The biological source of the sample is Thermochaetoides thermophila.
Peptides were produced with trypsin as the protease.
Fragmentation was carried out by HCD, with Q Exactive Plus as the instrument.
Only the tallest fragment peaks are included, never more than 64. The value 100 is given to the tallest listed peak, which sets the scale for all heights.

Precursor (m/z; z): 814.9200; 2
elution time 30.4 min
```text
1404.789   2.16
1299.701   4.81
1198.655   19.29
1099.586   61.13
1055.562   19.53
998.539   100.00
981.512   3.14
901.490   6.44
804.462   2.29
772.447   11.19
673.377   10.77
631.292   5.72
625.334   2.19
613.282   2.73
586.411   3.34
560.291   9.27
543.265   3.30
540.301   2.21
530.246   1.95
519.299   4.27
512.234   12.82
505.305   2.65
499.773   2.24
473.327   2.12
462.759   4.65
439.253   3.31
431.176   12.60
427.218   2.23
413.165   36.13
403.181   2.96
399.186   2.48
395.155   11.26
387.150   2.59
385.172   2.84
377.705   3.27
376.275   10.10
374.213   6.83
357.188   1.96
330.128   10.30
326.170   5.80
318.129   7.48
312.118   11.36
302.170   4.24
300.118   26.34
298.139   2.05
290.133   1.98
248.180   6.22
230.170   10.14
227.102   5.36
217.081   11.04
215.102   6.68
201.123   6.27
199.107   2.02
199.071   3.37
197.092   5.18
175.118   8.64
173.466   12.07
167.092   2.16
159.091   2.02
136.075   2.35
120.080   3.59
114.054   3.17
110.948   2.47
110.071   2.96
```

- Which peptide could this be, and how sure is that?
  (+42.01)-ATDTVTPEVLWAQR
Confidence: probable

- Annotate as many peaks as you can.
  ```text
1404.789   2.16 n/a
1299.701   4.81 y11
1198.655   19.29 y10
1099.586   61.13 y9
1055.562   19.53 n/a
998.539   100.00 y8
981.512   3.14 y8-NH3
901.490   6.44 y7
804.462   2.29 n/a
772.447   11.19 y6
673.377   10.77 y5
631.292   5.72 b6
625.334   2.19 int(PEVLW)
613.282   2.73 b6-H2O
586.411   3.34 n/a
560.291   9.27 y4
543.265   3.30 y4-NH3
540.301   2.21 n/a
530.246   1.95 b5
519.299   4.27 n/a
512.234   12.82 b5-H2O
505.305   2.65 n/a
499.773   2.24 y8²⁺
473.327   2.12 n/a
462.759   4.65 n/a
439.253   3.31 int(PEVL)
431.176   12.60 b4
427.218   2.23 int(VTPE)
413.165   36.13 b4-H2O
403.181   2.96 a4
399.186   2.48 n/a
395.155   11.26 n/a
387.150   2.59 n/a
385.172   2.84 n/a
377.705   3.27 n/a
376.275   10.10 n/a
374.213   6.83 y3
357.188   1.96 y3-NH3
330.128   10.30 b3
326.170   5.80 int(PEV)
318.129   7.48 int(TDT)
312.118   11.36 b3-H2O
302.170   4.24 int(TVT)
300.118   26.34 int(TDT-H2O)
298.139   2.05 n/a
290.133   1.98 n/a
248.180   6.22 n/a
230.170   10.14 n/a
227.102   5.36 int(PE)
217.081   11.04 int(TD)
215.102   6.68 b2
201.123   6.27 int(TV)
199.107   2.02 int(TP)
199.071   3.37 int(TD-H2O)
197.092   5.18 b2-H2O
175.118   8.64 y1
173.466   12.07 n/a
167.092   2.16 n/a
159.091   2.02 Imm-W
136.075   2.35 n/a
120.080   3.59 n/a
114.054   3.17 b1
110.948   2.47 n/a
110.071   2.96 n/a
```

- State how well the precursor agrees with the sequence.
  A theoretical m/z of 814.9176 puts the error at +3.0 ppm.

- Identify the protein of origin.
  Putative Co-chaperone protein (CTHT_0005590, G0RY65, Chaetomium thermophilum), residues 2 to 15.

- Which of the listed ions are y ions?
  y1, y3, y4, y5, y6, y7, y8, y9, y10 and y11.

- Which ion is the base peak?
  That's y8 at m/z 998.539, in other words the last 8 residues (PEVLWAQR), charge 1+.